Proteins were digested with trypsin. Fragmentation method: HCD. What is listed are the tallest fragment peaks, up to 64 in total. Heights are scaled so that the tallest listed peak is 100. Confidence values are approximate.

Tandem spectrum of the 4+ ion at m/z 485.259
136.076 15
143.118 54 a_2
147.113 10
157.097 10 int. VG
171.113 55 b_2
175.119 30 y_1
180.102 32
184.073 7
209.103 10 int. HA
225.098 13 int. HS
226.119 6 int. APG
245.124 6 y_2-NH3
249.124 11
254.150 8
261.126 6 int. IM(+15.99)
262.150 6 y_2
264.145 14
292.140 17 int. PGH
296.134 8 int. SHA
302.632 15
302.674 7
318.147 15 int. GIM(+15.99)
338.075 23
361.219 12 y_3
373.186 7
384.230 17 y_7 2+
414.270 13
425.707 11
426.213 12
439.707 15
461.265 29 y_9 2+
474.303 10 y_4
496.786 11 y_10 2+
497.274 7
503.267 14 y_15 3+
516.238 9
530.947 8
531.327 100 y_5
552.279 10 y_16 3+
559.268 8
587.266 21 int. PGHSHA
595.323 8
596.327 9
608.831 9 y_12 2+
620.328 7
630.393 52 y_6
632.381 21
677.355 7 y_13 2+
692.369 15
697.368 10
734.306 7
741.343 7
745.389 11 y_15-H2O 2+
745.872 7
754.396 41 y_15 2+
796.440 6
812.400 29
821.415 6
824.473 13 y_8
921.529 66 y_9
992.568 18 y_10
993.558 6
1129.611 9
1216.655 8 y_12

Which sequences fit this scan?
IGIM(+15.99)PGHSHAPGHVGIVSR
Estimated probability: 99%

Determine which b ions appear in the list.
b2.

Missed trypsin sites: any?
Zero.

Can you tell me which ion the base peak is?
Ion y_5 is the peak at m/z 531.327: the last 5 residues (GIVSR), charge 1+.